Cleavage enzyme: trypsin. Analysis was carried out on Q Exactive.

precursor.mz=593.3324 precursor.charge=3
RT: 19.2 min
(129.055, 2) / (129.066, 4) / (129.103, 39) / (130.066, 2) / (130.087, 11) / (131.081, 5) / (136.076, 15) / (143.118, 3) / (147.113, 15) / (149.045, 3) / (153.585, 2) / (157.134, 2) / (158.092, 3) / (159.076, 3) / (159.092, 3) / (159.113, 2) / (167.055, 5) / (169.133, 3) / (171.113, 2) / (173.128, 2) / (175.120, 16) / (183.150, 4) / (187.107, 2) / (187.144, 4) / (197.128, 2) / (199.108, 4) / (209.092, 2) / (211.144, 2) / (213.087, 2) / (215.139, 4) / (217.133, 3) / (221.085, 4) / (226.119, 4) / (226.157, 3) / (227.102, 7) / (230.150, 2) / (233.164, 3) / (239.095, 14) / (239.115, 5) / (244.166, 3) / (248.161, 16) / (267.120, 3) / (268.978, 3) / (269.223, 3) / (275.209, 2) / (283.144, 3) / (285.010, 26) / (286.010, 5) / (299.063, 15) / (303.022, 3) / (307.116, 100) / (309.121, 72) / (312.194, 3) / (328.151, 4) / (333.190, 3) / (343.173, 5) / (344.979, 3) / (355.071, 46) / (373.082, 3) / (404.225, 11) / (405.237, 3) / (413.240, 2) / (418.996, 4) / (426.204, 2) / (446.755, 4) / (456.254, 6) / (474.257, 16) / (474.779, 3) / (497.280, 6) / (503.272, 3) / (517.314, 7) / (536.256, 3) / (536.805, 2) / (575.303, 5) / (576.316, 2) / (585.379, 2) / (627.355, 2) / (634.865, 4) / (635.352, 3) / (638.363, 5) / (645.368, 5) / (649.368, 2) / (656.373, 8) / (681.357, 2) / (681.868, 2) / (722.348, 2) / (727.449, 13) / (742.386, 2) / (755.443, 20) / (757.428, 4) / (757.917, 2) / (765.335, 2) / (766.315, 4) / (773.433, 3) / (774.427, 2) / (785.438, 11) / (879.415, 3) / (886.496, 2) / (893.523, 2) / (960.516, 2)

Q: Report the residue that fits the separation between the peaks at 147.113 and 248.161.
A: Measured gap 101.048 versus residue mass 101.048: a match to threonine (T).

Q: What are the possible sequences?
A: RADIISVHTPLTPETK (prob. 0.99)

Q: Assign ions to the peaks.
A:
y(1)-H2O	129.103
y(1)-NH3	130.087
y(1)	147.113
y(2)-H2O	230.150
y(2)	248.161
b(3)	343.173
b(8)++	446.755
b(4)	456.254
y(4)	474.257
b(9)++	497.280
y(9)-H2O++	503.272
b(10)-H2O++	536.805
y(5)	575.303
b(6)-H2O	638.363
b(6)	656.373
a(7)	727.449
b(7)	755.443
y(7)	785.438
y(8)	886.496

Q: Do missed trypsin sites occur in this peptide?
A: 1, C-terminal to R1.

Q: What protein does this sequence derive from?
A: D-3-phosphoglycerate dehydrogenase (serA, A0A0K2GHQ9), residues 197 to 212.

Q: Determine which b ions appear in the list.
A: b3, b4, b6, b7, b8 and b9.

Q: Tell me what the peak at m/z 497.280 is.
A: Peak m/z 497.280 -> b(9)++: the first 9 residues (RADIISVHT), charge 2+.